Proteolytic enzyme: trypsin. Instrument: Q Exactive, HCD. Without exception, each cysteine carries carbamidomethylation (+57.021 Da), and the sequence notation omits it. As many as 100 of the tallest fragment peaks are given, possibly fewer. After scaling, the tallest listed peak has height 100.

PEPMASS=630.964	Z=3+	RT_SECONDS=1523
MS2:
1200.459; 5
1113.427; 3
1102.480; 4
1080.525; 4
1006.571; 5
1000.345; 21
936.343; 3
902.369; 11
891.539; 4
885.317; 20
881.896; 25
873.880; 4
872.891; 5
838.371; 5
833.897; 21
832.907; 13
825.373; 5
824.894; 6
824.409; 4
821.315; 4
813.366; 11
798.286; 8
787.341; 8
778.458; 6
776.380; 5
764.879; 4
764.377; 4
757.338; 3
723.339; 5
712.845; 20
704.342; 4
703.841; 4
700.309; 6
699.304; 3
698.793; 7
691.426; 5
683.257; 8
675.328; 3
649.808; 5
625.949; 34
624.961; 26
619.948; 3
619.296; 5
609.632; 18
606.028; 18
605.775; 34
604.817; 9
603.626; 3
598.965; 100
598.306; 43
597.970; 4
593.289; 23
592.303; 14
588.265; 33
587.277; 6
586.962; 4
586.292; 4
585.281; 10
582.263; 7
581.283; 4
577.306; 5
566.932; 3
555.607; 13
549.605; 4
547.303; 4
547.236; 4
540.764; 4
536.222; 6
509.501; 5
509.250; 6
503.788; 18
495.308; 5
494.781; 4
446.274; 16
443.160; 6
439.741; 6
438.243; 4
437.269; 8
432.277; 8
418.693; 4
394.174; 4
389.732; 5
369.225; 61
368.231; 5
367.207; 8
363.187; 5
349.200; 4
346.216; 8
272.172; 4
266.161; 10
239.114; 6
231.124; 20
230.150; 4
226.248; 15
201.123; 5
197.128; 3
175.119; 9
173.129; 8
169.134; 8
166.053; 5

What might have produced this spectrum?
KHTKPVSLDSDM[Oxidation]S[Phospho]PPR
Confidence in the match: very strong, 99%
Next best: none

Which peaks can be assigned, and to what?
{"y1": 175.119, "y2": 272.172, "y3": 369.225, "y4": 536.222, "y5": 683.257, "y6": 798.286, "y7": 885.317, "y7++": 443.160, "y8": 1000.345, "y9": 1113.427, "y10": 1200.459, "y12++": 698.793, "y14++": 813.366, "y15++": 881.896, "y15+++": 588.265, "b2": 266.161, "b3": 367.207, "b4": 495.308, "b6": 691.426, "b6++": 346.216, "b7": 778.458, "b7++": 389.732, "b8": 891.539, "b8++": 446.274, "b9": 1006.571, "b9++": 503.788, "b10++": 547.303, "b11++": 604.817, "y4-H3PO4": 438.243, "y5-H3PO4": 585.281, "y6-H3PO4": 700.309, "y7-H3PO4": 787.341, "y7-CH4SO": 821.315, "y7-H3PO4++": 394.174, "y8-H3PO4": 902.369, "y8-CH4SO": 936.343, "y10-H3PO4": 1102.480, "y12-H3PO4++": 649.808, "y14-H3PO4++": 764.377, "y15-H3PO4++": 832.907, "y15-H2O++": 872.891, "b3-H2O": 349.200, "b8-H2O++": 437.269, "b9-H2O++": 494.781, "b13-H3PO4++": 712.845, "precursor-H3PO4+++": 598.306, "precursor-CH4SO+++": 609.632, "precursor-H2O+++": 624.961, "internal PV-CO": 169.134, "internal SL-CO": 173.129, "internal PV": 197.128, "internal SL": 201.123, "internal TK": 230.150, "internal HT": 239.114, "y14-H3PO4++ M+1": 764.879}